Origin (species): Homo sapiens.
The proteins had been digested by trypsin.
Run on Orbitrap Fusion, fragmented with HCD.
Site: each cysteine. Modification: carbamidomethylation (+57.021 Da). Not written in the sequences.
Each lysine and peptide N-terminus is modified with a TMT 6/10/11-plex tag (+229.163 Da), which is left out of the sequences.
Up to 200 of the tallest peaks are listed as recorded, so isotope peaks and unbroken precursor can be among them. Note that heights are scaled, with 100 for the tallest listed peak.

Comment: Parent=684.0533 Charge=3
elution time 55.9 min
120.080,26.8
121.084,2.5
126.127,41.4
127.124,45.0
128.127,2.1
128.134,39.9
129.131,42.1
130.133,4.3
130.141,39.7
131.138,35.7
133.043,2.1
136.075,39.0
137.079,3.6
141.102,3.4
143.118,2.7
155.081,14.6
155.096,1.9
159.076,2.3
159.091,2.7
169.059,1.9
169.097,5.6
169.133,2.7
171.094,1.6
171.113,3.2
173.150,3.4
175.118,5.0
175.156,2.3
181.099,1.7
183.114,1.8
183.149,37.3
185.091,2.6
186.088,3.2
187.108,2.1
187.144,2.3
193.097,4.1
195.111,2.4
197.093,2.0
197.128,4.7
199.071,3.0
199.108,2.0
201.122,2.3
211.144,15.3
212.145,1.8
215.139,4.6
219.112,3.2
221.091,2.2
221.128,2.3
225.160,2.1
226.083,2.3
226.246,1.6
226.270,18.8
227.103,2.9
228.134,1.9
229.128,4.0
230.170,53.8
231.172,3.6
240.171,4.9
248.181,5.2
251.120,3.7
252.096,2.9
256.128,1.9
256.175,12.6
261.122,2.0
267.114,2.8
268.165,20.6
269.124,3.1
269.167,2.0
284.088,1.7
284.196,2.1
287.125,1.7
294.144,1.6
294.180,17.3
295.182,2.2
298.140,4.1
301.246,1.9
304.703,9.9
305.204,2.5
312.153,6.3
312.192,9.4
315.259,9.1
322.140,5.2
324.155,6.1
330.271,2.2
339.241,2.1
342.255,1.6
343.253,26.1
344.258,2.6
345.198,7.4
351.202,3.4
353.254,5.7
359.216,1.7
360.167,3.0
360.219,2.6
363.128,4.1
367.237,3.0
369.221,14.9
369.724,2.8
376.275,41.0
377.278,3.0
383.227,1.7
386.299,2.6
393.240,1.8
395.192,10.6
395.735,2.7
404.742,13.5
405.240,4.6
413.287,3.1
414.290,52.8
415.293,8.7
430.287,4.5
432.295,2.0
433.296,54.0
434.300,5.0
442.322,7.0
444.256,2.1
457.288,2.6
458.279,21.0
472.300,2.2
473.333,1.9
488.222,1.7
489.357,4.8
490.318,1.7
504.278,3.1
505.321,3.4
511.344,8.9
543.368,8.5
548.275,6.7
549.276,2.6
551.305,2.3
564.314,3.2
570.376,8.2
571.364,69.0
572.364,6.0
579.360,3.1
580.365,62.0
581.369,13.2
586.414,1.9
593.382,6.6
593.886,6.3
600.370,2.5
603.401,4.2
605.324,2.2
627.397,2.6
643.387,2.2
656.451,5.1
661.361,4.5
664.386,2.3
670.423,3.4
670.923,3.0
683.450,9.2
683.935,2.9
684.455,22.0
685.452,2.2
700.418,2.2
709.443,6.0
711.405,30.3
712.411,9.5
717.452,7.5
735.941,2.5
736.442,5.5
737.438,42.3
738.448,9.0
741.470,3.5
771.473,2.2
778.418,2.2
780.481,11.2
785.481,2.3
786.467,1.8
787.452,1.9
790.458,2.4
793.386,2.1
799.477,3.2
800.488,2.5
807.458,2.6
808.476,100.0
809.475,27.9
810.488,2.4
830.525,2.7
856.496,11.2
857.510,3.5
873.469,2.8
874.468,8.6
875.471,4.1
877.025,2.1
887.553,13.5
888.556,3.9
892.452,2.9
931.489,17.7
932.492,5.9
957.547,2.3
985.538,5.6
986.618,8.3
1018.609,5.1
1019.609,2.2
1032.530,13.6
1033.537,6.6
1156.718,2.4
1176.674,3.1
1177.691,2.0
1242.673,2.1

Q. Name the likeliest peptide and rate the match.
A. IAPPEAPITGYMFGK - 99%

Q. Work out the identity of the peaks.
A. F immonium 120.08 | F immonium iso1 121.08 | reporter 126.13 | reporter 127.12 | reporter 128.13 | reporter 128.13 | reporter 129.13 | reporter 130.13 | reporter 130.14 | reporter 131.14 | Y immonium 136.08 | Y immonium iso1 137.08 | int(AP-CO) 141.10 | int(TG) 159.08 | int(AP) 169.10 | int(PI-CO) 183.15 | int(IT-CO) 187.14 | int(GY-CO) 193.10 | int(PP) 195.11 | int(IT-H2O) 197.13 | int(PE-CO) 199.11 | int(PI) 211.14 | int(PI) iso1 212.15 | int(IT) 215.14 | int(GY) 221.09 | int(PE) 227.10 | tag ion 230.17 | tag ion iso1 231.17 | int(PIT-H2O) 294.18 | int(PIT-H2O) iso1 295.18 | int(PEA) 298.14 | int(PIT) 312.19 | a1 315.26 | int(TGY) 322.14 | int(PPE) 324.16 | b1 343.25 | b1 iso1 344.26 | y1 376.28 | y1 iso1 377.28 | int(APIT) 383.23 | a2 386.30 | int(APPE) 395.19 | b2 414.29 | b2 iso1 415.29 | y2 433.30 | y2 iso1 434.30 | b3 511.34 | y8-H2O(2+) 564.31 | y3 580.37 | y3 iso1 581.37 | int(PPEAPI) 605.32 | a5 709.44 | y4 711.41 | y4 iso1 712.41 | b5 737.44 | b5 iso1 738.45 | a6 780.48 | b6-H2O 790.46 | b6 808.48 | b6 iso1 809.48 | y5 874.47 | y5 iso1 875.47 | y6 931.49 | y6 iso1 932.49 | b8 1018.61 | b8 iso1 1019.61 | y7 1032.53 | y7 iso1 1033.54 | b10 1176.67 | y9 1242.67

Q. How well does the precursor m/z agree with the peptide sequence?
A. The theoretical value, m/z 684.0531, yields a relative error of +0.3 ppm.